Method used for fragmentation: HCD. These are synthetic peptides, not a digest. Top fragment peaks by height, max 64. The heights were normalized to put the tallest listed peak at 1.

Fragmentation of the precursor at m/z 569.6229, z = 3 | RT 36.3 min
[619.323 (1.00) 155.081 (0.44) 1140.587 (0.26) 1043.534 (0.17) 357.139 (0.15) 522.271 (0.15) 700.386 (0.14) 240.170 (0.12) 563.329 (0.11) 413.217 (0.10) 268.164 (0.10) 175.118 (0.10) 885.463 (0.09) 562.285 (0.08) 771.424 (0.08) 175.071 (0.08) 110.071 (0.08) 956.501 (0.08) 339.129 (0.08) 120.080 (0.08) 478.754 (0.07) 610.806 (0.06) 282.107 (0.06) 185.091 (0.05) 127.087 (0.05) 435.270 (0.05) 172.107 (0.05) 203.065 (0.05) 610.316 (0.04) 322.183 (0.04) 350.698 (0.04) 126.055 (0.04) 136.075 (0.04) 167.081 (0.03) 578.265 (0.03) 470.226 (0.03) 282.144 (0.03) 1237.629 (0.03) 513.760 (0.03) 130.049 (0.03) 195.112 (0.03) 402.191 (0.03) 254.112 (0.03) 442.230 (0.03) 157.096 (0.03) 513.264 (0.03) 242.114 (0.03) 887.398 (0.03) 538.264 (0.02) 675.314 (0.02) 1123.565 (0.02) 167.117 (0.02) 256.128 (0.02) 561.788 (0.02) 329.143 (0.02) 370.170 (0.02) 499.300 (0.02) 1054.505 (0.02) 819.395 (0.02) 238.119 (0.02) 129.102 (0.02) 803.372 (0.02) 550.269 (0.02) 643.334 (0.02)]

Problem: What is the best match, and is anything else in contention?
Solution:
- DSPGIPPSANAHQLFR: confident, 99%

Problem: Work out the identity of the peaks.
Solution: 110.071: imm. H | 120.080: imm. F | 127.087: internal PG-CO | 155.081: internal PG | 157.096: internal SP-CO | 167.081: internal SP-H2O | 167.117: internal PP-CO | 175.071: a2 | 175.118: y1 | 185.091: internal SP | 195.112: internal PP | 203.065: b2 | 238.119: internal PSA-H2O | 242.114: internal SPG | 256.128: internal PSA | 268.164: internal PGI | 282.107: b3-H2O | 282.144: internal PPS | 322.183: y2 | 329.143: a4 | 339.129: b4-H2O | 350.698: y5 2+ | 357.139: b4 | 370.170: internal PSAN | 435.270: y3 | 442.230: a5 | 470.226: b5 | 478.754: y8 2+ | 513.264: y9-H2O 2+ | 513.760: y9-NH3 2+ | 522.271: y9 2+ | 538.264: internal PPSANA | 561.788: y10-H2O 2+ | 562.285: y10-NH3 2+ | 563.329: y4 | 578.265: internal PSANAH | 610.316: y11-H2O 2+ | 610.806: y11-NH3 2+ | 619.323: y11 2+ | 700.386: y5 | 771.424: y6 | 885.463: y7 | 956.501: y8 | 1043.534: y9 | 1123.565: y10-NH3 | 1140.587: y10 | 1237.629: y11

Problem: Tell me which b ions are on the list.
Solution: b2, b4 and b5.